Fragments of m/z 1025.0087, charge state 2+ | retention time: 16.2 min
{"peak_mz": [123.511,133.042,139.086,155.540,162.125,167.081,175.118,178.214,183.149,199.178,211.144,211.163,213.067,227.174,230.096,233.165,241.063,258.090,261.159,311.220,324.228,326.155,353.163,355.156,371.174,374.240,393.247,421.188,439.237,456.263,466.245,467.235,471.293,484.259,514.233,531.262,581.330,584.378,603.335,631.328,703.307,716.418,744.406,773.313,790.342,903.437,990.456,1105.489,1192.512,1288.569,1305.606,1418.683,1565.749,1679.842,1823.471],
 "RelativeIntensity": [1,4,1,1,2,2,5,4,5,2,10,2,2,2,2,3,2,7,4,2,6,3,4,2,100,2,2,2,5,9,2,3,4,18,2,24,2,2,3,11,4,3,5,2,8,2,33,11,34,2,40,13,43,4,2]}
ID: C(cam)PLIFIISDSLSGDNNQR
Chance of being right: 0.99
Other possibilities: none found
Modified residues: carbamidomethylation on C1
Mass error: +1.5 ppm
Backbone bonds with an ion: 13 of 17
Peaks accounted for: {"175.118": "y1 +R", "531.262": "y4 +NNQ", "703.307": "y6 +GD", "790.342": "y7 +S", "903.437": "y8 +L", "990.456": "y9 +S", "1105.489": "y10 +D", "1192.512": "y11 +S", "1305.606": "y12 +I", "1418.683": "y13 +I", "1565.749": "y14 +F", "258.090": "b2 +C(cam)P", "371.174": "b3 +L", "484.259": "b4 +I", "631.328": "b5 +F", "744.406": "b6 +I", "514.233": "y4-17", "773.313": "y7-17", "1288.569": "y12-17", "353.163": "b3-18", "466.245": "b4-18", "133.042": "a1", "230.096": "a2", "456.263": "a4", "603.335": "a5", "716.418": "a6", "183.149": "internal-PL-28", "199.178": "internal-LI-28", "211.144": "internal-PL", "227.174": "internal-LI", "233.165": "internal-IF-28", "261.159": "internal-IF", "324.228": "internal-PLI", "374.240": "internal-LIF", "471.293": "internal-PLIF", "584.378": "internal-PLIFI"}

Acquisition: The data also served to build spectral libraries for DIA and PRM assays of SARS-CoV-2 proteins. Digestion protease: trypsin. The experiment used Orbitrap Fusion Lumos as its mass spectrometer.